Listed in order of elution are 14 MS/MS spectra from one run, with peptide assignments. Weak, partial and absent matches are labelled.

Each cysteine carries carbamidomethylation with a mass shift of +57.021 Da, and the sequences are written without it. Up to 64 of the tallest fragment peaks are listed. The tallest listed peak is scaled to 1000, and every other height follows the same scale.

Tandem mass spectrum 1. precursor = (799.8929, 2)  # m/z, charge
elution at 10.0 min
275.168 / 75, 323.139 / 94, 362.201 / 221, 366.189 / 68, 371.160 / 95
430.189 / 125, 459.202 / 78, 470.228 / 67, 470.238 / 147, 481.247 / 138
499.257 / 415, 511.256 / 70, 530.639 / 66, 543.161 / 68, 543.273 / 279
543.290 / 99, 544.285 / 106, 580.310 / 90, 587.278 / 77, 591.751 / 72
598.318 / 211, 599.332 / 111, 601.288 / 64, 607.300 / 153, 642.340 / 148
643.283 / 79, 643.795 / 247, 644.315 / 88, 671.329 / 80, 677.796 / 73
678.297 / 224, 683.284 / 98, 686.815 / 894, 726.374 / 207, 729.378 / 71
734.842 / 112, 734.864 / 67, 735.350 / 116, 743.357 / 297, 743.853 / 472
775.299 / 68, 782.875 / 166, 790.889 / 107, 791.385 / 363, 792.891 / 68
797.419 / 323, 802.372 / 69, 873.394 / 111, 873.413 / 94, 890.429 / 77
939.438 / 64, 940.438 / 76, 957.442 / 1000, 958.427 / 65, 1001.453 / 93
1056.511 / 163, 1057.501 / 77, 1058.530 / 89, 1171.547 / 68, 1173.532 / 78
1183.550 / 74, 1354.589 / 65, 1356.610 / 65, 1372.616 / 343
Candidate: IISNDVCAQVHSQK [near certain]
Interpreted peaks:
mz,ion
275.17,y2
362.20,y3
430.19,ISND internal
470.23,y8-H2O++
481.25,y4-H2O
499.26,y4
543.27,b5
580.31,y5-H2O
598.32,y5
642.34,b6
643.28,y11++
677.80,y12-H2O++
678.30,y12-NH3++
686.82,y12++
726.37,y6
734.84,y13-NH3++
735.35,y13-NH3++ 13C
743.36,y13++
743.85,y13++ 13C
790.89,prec-H2O++
791.39,prec-NH3++
797.42,y7
802.37,b7
873.41,b8
939.44,y8-H2O
940.44,y8-NH3
957.44,y8
1001.45,b9
1056.51,y9
1171.55,y10
1354.59,y12-H2O
1372.62,y12

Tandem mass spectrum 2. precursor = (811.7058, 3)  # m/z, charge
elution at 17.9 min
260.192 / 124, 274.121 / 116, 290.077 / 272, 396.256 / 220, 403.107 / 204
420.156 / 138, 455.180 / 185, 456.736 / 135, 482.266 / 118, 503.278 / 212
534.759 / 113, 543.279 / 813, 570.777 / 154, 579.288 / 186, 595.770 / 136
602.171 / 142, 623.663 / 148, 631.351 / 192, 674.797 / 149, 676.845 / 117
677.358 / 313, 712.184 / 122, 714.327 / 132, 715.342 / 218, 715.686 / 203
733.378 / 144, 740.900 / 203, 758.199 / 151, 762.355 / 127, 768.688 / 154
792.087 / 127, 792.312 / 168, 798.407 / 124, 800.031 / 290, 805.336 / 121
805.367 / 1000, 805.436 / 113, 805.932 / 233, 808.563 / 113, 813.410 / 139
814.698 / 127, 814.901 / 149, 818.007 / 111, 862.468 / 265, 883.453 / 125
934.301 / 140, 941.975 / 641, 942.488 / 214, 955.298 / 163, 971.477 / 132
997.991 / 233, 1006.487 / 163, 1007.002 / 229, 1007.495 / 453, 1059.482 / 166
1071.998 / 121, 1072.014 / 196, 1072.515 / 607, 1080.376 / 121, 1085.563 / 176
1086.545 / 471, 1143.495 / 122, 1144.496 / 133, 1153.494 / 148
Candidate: ECMECLEKPVAPQN(deam)DKNEIK [long shot]; alternatively ECMECLEKPVAPQ(deam)NDKNEIK [long shot]; alternatively ECMECLEKPVAPQNDKNEIK via the M+1 peak [long shot]; alternatively ECMECLEKPVAPQNDKN(deam)EIK [long shot]
Interpreted peaks (best match):
mz,ion
260.19,y2
290.08,b2
403.11,b3-H2O
503.28,y4
534.76,y9-H2O++
570.78,y10-NH3++
579.29,y10++
677.36,y12++
805.93,y14++
862.47,y15++
934.30,b7-H2O
942.49,y16++
971.48,y8-H2O
997.99,y17-H2O++
1007.00,y17++
1007.50,y17++ 13C
1072.52,y18++
1086.55,y9

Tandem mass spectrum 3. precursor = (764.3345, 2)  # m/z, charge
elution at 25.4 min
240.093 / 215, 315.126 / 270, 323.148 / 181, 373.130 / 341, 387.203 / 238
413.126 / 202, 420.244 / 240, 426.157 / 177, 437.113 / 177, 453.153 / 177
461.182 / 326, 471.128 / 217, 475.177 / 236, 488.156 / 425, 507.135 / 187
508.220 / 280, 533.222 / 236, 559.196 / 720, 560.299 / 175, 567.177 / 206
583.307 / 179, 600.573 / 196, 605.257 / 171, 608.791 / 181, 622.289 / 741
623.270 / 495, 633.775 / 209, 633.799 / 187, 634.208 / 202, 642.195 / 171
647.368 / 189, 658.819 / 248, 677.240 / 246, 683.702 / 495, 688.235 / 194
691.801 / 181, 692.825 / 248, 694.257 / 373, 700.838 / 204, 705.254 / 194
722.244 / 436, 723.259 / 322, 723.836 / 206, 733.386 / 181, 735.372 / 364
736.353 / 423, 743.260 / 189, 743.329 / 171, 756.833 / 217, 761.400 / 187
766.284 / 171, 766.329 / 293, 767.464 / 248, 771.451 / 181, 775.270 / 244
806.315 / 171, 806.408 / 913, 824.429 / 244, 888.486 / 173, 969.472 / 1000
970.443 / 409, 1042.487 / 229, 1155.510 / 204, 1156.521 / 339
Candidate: DEQDAYAINSYT(-h2o)R [toss-up]; alternatively DEQDAYAINS(-h2o)YTR [long shot]
Positional isomers that this scan does not fully resolve.
Interpreted peaks (best match):
mz,ion
315.13,QDA internal
373.13,b3
471.13,b4-NH3
488.16,b4
559.20,b5
605.26,y5-NH3
622.29,y5
735.37,y6
806.41,y7
969.47,y8

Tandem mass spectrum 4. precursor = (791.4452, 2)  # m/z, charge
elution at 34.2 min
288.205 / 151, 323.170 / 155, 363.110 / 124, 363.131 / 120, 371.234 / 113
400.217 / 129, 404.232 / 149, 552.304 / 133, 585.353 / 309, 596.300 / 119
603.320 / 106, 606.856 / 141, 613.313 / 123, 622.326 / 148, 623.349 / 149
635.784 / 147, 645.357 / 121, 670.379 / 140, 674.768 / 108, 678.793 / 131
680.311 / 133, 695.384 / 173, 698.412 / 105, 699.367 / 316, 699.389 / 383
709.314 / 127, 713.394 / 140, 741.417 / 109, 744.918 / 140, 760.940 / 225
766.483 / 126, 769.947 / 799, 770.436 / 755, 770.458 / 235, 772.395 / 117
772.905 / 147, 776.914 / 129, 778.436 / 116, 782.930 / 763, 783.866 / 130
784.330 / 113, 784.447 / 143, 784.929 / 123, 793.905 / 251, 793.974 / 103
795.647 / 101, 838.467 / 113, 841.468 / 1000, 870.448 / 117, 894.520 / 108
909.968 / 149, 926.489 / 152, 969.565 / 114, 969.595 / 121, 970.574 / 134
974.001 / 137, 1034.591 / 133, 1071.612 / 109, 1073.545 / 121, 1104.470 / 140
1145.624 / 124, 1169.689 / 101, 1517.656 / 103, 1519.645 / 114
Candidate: ALGEK(carb)AKPVLEDLR [long shot]
Interpreted peaks:
mz,ion
288.21,y2
596.30,b6-NH3
645.36,y5
695.38,b13-H2O++
699.39,y12++
741.42,b7
782.93,prec-NH3++
838.47,b8
841.47,y7
969.57,y8
970.57,y8 13C

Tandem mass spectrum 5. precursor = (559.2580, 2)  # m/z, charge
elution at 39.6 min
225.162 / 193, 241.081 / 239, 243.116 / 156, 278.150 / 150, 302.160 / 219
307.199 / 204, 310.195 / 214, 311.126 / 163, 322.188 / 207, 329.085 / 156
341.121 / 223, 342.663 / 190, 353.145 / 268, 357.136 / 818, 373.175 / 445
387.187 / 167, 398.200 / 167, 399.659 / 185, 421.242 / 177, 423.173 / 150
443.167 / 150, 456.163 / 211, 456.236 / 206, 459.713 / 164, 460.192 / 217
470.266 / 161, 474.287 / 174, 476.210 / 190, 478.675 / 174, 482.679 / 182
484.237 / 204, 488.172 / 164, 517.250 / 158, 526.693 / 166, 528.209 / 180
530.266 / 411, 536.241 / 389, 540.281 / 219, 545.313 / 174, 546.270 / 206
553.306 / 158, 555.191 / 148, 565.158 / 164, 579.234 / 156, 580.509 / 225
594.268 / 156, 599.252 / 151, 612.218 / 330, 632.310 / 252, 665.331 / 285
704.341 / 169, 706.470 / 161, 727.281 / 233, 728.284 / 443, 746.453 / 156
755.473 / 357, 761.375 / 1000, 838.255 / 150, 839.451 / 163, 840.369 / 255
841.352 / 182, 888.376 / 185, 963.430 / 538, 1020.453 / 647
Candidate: PGSDPASDLMK [near certain]
Interpreted peaks:
mz,ion
278.15,y2
357.14,b4
484.24,PASDL internal
727.28,b8
761.38,y7
840.37,b9
963.43,y9
1020.45,y10

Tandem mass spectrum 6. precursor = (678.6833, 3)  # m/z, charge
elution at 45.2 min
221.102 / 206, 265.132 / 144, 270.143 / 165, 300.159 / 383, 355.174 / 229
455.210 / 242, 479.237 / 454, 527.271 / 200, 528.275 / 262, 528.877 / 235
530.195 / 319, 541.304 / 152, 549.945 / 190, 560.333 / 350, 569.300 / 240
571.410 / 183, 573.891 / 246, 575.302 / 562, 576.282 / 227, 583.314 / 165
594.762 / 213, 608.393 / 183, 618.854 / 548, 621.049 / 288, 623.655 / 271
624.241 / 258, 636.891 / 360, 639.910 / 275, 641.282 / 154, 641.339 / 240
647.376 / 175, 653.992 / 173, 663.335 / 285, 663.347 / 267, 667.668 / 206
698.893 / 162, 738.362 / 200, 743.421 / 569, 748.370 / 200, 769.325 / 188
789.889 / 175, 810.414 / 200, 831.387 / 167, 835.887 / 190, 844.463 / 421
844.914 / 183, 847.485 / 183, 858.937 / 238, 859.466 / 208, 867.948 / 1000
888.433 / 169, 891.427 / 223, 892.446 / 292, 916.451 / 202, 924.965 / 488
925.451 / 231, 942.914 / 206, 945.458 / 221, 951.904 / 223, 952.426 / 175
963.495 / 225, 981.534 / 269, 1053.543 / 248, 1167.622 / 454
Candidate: GKNPEDLIWHTPEGISIK [very likely]
Interpreted peaks:
mz,ion
300.16,b3
455.21,PEDL internal
527.27,b9++
528.28,DLIW internal
575.30,y10-H2O++
641.28,b6
743.42,y7
810.41,y14-H2O++
844.46,y8
858.94,y15-H2O++
867.95,y15++
916.45,y16-NH3++
924.97,y16++
981.53,y9
1053.54,b9
1167.62,y10

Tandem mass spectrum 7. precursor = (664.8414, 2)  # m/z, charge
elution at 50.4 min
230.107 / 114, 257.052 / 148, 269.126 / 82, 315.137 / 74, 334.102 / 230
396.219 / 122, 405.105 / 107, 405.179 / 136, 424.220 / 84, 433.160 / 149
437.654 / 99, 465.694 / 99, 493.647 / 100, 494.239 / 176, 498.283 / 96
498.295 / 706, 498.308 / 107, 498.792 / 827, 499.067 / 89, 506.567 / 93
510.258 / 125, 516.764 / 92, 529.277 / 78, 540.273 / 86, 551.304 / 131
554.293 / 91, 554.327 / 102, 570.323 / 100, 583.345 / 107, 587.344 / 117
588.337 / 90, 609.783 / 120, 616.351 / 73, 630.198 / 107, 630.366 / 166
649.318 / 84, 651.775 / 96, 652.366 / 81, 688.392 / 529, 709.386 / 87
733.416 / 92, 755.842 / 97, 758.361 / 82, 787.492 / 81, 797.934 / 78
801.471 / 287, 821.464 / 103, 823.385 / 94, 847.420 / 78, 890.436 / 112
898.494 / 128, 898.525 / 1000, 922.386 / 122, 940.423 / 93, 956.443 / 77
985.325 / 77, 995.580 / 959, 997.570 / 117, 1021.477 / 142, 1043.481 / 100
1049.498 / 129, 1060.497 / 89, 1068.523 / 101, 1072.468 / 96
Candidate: SDMPPLTLEGIR [very likely]
Interpreted peaks:
mz,ion
334.10,b3
498.30,y9++
498.79,y9++ 13C
570.32,y5-NH3
587.34,y5
688.39,y6
801.47,y7
898.53,y8
995.58,y9

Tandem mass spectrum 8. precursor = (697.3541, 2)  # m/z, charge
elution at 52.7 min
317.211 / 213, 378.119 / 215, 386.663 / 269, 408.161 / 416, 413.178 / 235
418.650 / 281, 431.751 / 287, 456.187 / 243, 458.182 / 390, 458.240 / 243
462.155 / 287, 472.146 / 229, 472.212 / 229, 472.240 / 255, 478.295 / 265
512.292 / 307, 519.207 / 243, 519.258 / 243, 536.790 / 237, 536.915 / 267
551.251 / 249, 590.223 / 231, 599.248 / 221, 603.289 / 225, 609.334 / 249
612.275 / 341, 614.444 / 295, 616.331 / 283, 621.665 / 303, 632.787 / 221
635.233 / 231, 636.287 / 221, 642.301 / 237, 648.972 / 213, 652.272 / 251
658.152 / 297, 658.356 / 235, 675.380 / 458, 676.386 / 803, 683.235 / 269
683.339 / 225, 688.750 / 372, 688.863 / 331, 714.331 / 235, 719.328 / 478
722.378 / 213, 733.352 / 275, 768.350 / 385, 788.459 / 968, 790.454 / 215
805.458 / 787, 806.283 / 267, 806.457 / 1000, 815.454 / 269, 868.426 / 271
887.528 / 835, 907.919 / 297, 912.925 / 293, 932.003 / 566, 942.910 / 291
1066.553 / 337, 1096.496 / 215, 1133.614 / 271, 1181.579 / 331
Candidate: SSSNMVIMLIGNK [long shot]
Interpreted peaks:
mz,ion
658.36,y6-NH3
675.38,y6
688.86,prec-NH3++
719.33,b7
788.46,y7
887.53,y8

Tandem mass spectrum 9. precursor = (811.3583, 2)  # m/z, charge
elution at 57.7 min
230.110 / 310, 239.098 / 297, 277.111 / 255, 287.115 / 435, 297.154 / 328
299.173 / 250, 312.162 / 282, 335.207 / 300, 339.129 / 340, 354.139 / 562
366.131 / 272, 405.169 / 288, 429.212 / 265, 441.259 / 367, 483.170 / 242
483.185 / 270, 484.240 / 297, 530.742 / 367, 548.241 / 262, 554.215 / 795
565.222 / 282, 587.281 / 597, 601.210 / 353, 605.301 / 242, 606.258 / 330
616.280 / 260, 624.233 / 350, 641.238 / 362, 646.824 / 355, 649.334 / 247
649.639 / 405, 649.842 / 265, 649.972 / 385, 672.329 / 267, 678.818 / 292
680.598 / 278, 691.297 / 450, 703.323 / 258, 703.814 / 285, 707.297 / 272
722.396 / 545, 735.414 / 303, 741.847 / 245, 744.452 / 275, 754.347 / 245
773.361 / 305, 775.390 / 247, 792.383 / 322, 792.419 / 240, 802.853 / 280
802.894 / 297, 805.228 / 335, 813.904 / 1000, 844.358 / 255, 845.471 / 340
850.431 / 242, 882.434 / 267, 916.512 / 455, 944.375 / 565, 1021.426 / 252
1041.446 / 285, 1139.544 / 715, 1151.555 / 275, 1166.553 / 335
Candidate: DTHEASFLSALYMH [toss-up]
Interpreted peaks:
mz,ion
287.12,y2
354.14,b3
483.19,b4
554.22,b5
641.24,b6
703.32,y12++
802.85,prec-NH3++
1041.45,b10-H2O
1139.54,y10

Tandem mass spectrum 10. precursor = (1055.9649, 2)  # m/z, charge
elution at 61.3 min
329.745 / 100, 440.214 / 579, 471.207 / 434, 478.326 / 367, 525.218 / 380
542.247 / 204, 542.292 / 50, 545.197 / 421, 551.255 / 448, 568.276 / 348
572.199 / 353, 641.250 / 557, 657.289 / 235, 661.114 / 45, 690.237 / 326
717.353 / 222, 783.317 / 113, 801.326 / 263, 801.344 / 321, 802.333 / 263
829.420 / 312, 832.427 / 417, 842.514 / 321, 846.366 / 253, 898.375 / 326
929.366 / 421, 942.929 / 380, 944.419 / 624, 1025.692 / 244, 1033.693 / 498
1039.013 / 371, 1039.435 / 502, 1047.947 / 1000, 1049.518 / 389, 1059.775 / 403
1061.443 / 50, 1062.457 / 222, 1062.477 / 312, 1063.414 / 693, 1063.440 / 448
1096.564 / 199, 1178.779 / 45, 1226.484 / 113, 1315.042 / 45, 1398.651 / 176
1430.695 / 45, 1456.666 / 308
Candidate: INENADGSFDYGLFQINGH [likely]
Interpreted peaks:
mz,ion
542.25,b5
551.26,y5-NH3
568.28,y5
657.29,b6
783.32,b8-H2O
801.34,b8
1063.44,b10
1226.48,b11

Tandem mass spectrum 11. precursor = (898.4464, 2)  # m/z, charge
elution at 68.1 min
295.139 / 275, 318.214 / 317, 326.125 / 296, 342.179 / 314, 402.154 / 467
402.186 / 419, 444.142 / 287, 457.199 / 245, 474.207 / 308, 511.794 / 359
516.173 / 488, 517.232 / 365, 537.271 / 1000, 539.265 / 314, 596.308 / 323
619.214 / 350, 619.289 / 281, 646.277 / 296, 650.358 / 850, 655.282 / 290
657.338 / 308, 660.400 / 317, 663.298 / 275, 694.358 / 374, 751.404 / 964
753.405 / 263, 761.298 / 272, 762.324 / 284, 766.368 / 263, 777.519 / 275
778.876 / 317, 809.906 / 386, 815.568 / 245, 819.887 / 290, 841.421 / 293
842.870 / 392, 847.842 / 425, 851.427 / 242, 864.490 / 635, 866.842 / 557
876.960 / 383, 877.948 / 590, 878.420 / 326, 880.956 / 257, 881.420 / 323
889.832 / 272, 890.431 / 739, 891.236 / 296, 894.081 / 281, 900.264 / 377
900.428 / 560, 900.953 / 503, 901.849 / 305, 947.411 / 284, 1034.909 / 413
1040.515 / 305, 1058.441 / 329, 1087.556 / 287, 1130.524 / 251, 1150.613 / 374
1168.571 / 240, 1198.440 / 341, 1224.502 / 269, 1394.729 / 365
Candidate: NASEMIDK(carb)LTLTFNR [very likely]
Interpreted peaks:
mz,ion
402.15,b4
516.17,b5-NH3
537.27,y4
646.28,b6
650.36,y5
751.40,y6
761.30,b7
841.42,y14++
864.49,y7
1150.61,y9
1394.73,y11

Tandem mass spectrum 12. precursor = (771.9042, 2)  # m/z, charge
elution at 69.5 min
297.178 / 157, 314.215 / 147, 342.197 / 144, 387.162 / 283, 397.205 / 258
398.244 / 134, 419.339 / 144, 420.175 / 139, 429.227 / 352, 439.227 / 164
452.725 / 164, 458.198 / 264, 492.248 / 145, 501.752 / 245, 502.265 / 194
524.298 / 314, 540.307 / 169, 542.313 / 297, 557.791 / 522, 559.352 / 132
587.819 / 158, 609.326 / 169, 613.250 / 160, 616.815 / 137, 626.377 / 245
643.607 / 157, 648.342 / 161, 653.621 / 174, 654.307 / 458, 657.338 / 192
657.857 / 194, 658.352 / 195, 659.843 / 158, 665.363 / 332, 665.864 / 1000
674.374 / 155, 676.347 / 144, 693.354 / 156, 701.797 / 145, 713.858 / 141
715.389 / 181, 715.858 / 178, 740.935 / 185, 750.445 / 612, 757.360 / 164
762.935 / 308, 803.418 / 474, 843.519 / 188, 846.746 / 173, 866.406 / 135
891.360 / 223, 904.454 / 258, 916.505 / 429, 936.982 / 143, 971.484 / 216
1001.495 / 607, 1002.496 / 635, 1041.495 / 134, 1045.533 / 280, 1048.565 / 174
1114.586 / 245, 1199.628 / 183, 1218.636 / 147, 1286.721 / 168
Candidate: LDTVLPHLYNETK [near certain]
Interpreted peaks:
mz,ion
429.23,b4
452.73,y7++
492.25,y8-H2O++
524.30,b5-H2O
542.31,b5
557.79,y9++
648.34,b11++
654.31,y5
657.86,y11++
904.45,y7
1001.50,y8
1002.50,y8 13C
1114.59,y9

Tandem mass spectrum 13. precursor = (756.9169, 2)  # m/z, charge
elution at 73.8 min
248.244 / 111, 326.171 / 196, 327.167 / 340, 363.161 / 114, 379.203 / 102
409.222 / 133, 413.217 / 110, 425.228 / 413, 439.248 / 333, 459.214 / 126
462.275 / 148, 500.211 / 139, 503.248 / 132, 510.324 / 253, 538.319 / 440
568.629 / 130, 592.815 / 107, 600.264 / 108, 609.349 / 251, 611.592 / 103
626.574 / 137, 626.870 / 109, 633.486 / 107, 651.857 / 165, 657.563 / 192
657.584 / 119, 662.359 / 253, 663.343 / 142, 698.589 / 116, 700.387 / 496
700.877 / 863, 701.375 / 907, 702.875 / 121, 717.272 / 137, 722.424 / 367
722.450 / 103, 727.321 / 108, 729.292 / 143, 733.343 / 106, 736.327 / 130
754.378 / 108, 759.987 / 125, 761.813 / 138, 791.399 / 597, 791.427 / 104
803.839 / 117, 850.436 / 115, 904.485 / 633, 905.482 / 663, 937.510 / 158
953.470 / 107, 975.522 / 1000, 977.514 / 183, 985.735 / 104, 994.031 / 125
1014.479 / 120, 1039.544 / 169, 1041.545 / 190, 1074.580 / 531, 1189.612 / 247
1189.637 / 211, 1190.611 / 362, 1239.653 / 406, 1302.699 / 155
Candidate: LPLDVAIECLTLR [near certain]
Interpreted peaks:
mz,ion
326.17,PLD internal
439.25,b4
510.32,a5
538.32,b5
609.35,b6
651.86,y11++
662.36,y5
700.39,y12++
722.45,b7
791.40,y6
904.49,y7
905.48,y7 13C
975.52,y8
1074.58,y9
1189.61,y10
1190.61,y10 13C
1302.70,y11

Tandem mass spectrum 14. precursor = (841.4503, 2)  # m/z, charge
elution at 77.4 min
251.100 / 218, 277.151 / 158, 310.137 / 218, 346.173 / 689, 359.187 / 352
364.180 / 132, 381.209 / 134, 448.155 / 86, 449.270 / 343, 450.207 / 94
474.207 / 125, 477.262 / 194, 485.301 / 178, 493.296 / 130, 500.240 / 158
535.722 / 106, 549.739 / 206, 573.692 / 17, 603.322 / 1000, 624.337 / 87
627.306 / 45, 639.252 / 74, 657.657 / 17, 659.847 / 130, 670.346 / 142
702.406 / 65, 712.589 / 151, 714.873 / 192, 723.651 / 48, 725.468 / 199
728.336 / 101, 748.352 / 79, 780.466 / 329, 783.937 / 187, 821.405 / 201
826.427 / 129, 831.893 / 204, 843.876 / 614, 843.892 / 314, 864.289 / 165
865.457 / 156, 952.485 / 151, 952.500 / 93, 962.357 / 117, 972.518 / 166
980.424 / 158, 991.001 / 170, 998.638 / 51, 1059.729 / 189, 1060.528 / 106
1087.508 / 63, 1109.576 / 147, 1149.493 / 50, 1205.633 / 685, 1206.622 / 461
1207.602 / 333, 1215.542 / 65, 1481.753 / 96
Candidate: LSYLPGVSELLEAYK [very likely]
Interpreted peaks:
mz,ion
346.17,b3-H2O
364.18,b3
381.21,y3
449.27,a4
477.26,b4
603.32,y11++
659.85,y12++
865.46,y7
952.50,y8
1205.63,y11
1481.75,y13

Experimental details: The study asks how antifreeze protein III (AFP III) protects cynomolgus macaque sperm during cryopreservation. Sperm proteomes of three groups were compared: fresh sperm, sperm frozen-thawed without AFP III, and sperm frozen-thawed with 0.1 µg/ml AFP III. Recorded for this sample: organism: Macaca fascicularis; material: sperm. Proteins were cut into peptides with trypsin. Spectra were acquired on timsTOF Pro.